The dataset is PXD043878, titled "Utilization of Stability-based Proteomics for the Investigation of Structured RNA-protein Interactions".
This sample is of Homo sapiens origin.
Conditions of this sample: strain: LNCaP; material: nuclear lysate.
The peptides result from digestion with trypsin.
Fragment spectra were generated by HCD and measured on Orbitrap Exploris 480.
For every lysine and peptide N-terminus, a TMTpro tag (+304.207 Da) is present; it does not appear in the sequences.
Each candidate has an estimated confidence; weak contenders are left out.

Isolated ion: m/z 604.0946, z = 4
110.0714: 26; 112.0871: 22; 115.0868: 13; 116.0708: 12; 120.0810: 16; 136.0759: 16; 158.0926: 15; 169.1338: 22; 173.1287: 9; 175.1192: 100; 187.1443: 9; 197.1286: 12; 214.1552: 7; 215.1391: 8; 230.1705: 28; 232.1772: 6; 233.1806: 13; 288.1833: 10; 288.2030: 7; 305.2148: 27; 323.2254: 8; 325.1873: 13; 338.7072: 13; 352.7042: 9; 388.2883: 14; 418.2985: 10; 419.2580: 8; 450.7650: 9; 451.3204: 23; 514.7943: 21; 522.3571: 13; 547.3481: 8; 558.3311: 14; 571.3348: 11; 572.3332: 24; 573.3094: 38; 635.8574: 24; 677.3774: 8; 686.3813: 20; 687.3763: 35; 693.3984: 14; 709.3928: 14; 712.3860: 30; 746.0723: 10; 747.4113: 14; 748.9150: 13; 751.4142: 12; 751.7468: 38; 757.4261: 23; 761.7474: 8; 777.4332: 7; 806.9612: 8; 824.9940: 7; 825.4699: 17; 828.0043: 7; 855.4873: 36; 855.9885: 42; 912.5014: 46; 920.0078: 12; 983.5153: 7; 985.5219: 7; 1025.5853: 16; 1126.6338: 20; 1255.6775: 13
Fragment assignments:
y1	175.1192
y2	288.2030
y5	573.3094
y10(2+)	572.3332
y12(2+)	693.3984
y13(2+)	757.4261
y14(2+)	806.9612
y15(2+)	855.4873
y16(2+)	920.0078
b1	419.2580
b2(2+)	288.1833
b3(2+)	352.7042
b5(2+)	450.7650
b6(2+)	514.7943
b7(2+)	571.3348
b8(2+)	635.8574
b9(2+)	686.3813
b16(3+)	709.3928
y1-17	158.0926
y6-17	712.3860
y7-17	825.4699
y8-17	912.5014
y9-17	1025.5853
y10-17	1126.6338
y11-17	1255.6775
y13-17(2+)	748.9150
b2-17	558.3311
b3-17	687.3763
b9-18(2+)	677.3774
b11-18(2+)	777.4332
int. PV-28	169.1338
int. TL-28	187.1443
int. PV	197.1286
int. TL	215.1391
int. PVQ	325.1873
R-17 immonium	112.0871
cleaved tag	305.2148
y15(2+) M+1	855.9885
Peptide call: NREPVQLETLSIRGNNIR (very high, 99%)
Chemical formula: C96[13C]7H178N32[15N]2O32
Bond coverage: 12 of 17
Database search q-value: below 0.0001
From protein: Small nuclear ribonucleoprotein Sm D1 (SNRPD1, P62314)
Protein positions: 49-66
Organism: Homo sapiens